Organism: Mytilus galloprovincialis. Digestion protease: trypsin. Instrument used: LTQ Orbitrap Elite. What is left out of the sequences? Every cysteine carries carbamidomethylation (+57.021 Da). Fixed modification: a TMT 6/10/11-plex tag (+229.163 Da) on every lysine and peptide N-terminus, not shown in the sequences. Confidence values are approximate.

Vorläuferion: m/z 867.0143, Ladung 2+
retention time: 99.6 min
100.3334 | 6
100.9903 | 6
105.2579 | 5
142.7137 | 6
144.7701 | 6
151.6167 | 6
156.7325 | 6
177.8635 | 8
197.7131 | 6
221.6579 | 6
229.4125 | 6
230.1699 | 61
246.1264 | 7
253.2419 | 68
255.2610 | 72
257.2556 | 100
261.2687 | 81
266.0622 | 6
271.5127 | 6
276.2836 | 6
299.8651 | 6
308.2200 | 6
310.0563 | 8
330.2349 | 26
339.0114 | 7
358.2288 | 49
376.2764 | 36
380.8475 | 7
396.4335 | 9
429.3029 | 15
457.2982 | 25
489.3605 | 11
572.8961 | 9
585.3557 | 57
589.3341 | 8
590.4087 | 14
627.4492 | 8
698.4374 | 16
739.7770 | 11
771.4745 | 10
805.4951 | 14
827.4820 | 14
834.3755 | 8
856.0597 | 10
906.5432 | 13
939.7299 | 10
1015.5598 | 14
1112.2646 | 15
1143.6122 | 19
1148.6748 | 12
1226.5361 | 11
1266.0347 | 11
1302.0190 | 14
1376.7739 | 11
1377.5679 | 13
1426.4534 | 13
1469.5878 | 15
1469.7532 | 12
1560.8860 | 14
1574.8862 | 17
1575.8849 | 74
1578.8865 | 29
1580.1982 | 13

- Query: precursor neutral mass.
  1732.014 Da, the result of (m/z minus 1.00728) times 2.

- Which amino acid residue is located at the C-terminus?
  K = lysine.

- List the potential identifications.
  QVQLETSQTIK, 99%

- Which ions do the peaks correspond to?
  230.1699 is cleaved tag | 330.2349 is a1 | 358.2288 is b1 | 376.2764 is y1 | 429.3029 is a2 | 457.2982 is b2 | 489.3605 is y2 | 585.3557 is b3 | 590.4087 is y3 | 698.4374 is b4 | 805.4951 is y5 | 827.4820 is b5 | 906.5432 is y6 | 1015.5598 is b7 | 1143.6122 is b8 | 1148.6748 is y8

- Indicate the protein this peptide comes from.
  Vesicle-associated membrane protein-associated protein A (MGAL_10B083913, A0A8B6H3D0), residues 143 to 153 (other genes whose proteins hold it: 1).

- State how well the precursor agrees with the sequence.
  From the calculated m/z, 867.0141, an error of +0.2 ppm follows.